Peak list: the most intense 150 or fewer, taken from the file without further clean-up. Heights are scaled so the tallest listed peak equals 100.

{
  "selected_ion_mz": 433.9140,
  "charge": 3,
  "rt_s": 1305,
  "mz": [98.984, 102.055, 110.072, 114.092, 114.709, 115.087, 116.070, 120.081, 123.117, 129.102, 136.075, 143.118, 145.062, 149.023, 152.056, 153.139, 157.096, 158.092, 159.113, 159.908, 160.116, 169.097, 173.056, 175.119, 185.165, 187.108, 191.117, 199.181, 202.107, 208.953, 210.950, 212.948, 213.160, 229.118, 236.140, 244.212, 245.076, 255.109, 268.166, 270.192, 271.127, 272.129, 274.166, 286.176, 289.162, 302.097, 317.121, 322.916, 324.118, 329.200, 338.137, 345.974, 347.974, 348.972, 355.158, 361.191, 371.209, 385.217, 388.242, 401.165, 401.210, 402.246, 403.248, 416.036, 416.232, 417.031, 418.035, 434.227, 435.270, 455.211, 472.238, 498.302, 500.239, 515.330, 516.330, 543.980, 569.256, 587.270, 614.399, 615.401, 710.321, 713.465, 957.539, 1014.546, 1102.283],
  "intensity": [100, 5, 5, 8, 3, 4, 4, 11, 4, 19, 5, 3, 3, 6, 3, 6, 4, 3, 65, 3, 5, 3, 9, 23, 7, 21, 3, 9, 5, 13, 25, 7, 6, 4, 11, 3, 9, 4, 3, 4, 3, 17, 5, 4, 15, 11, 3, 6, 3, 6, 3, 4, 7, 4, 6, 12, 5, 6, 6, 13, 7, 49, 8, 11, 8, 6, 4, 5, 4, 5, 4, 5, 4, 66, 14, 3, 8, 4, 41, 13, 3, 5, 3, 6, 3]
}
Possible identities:
1. SVVGDEVVLINR (99%)
Modified residues: none | Intensity explained: 53% | Bond coverage: 9 of 11 | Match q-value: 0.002 | Source protein: A-kinase anchor protein 1, mitochondrial (AKAP1, Q92667) | Protein positions: 874-885 | Taxon: Homo sapiens | Observed mass: 1298.720 Da | Order not fixed by the main ion series: S1-V2, D5-E6
Fragment assignments:
102.055  immonium E
129.102  internal VG-CO
145.062  internal GD-CO
157.096  internal VG
158.092  y1-NH3
159.113  a2
160.116  a2 M+1
169.097  b2-H2O
173.056  internal GD
175.119  y1
185.165  internal VL-CO
187.108  b2
213.160  internal VL
229.118  internal EV
245.076  internal DE
268.166  b3-H2O
286.176  b3
289.162  y2
302.097  internal GDE
385.217  y3-NH3
401.165  internal VGDE
402.246  y3
403.248  y3 M+1
498.302  y4-NH3
515.330  y4
516.330  y4 M+1
569.256  b6-H2O
587.270  b6
614.399  y5
615.401  y5 M+1
713.465  y6
957.539  y8

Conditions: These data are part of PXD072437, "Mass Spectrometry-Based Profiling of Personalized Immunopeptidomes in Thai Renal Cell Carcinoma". The sample derives from Homo sapiens. No protease was used to prepare these peptides. The instrument used was Q Exactive HF.